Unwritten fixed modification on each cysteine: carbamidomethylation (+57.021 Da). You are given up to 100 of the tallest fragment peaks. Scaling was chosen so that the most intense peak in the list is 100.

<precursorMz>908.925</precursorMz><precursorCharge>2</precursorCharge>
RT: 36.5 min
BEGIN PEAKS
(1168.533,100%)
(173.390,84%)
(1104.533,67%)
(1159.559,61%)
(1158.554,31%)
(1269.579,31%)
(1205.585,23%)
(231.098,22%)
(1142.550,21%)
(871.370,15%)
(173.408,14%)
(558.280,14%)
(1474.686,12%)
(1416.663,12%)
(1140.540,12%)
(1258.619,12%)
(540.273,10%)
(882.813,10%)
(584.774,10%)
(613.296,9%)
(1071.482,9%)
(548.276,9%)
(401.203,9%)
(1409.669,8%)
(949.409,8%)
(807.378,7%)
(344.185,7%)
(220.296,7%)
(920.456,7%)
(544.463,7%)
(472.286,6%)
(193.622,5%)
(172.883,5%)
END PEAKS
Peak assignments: 871.370 [y7+], 1071.482 [y9+ +SI], 1168.533 [y10+ +P], 584.774 [y10++], 1269.579 [y11+ +T], 1416.663 [y12+ +F], 231.098 [b2+ +TE], 344.185 [b3+ +L], 401.203 [b4+ +G], 548.276 [b5+ +F], 920.456 [y8-CH4SO+], 1104.533 [y10-CH4SO+], 1205.585 [y11-CH4SO+], 1409.669 [y13-CH4SO+]
Rank 1: TELGFTPSITFDEGM(ox)R (prob. 90%)
Modified residues: oxidation on M15
Formula: C79H121N19O28S
Calculated mass: 1815.8349 Da
Cleavages seen: 7 of 15
Source protein: dTDP-glucose 4,6-dehydratase (rffG1, A0A0D8FY04)
Protein positions: 290-305
Organism: Ferrimicrobium acidiphilum

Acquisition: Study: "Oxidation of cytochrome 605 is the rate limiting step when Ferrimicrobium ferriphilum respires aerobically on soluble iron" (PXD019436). Sample from Ferrimicrobium acidiphilum DSM 19497. The sample: run type: fraction series; strain: DSM 19497; material: cells; fraction: basic reverse phase fraction 09. Enzymatic digestion was performed using trypsin. The spectra come from Orbitrap Fusion, and fragmentation was by HCD.